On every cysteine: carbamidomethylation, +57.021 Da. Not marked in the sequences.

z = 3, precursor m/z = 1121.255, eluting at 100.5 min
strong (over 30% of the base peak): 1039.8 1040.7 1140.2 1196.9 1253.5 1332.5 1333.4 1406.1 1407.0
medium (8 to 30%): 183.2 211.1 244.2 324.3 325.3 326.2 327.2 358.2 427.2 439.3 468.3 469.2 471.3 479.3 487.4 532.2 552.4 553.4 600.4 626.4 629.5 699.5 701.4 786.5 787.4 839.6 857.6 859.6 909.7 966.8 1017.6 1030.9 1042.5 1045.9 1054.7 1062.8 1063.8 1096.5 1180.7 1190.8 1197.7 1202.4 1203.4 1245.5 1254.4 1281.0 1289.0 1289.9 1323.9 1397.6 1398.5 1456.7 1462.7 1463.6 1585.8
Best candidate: LDPILFSALNSLPCEVTEATHRPVPTAGDLK
Confidence: fairly high, 90%
Calculated monoisotopic mass: 3360.7388 Da; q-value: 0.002; From protein: Formation of crista junctions protein 1 (TGME49_213670, S8F910); Observed mass: 3360.743 Da
Identified fragments: b2-H2O = 211.1, b3 = 326.2, y3-NH3 = 358.2, b4 = 439.3, b5 = 552.4, b6 = 699.5, y7 = 701.4, b7 = 786.5, b7 13C = 787.4, b8-H2O = 839.6, b8 = 857.6, y24³⁺ = 859.6, y19²⁺ = 1039.8, y20²⁺ = 1096.5, y11 = 1190.8, y22²⁺ = 1196.9, y23²⁺ = 1253.5, y24²⁺ = 1289.0, y25²⁺ = 1332.5, y26²⁺ = 1406.1, y27²⁺ = 1462.7

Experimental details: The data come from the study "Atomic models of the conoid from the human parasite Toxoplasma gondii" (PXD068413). This sample is of Toxoplasma gondii origin. The sample was digested using trypsin. The measurements were made on Orbitrap Eclipse. Fragment tolerance: 0.5 m/z.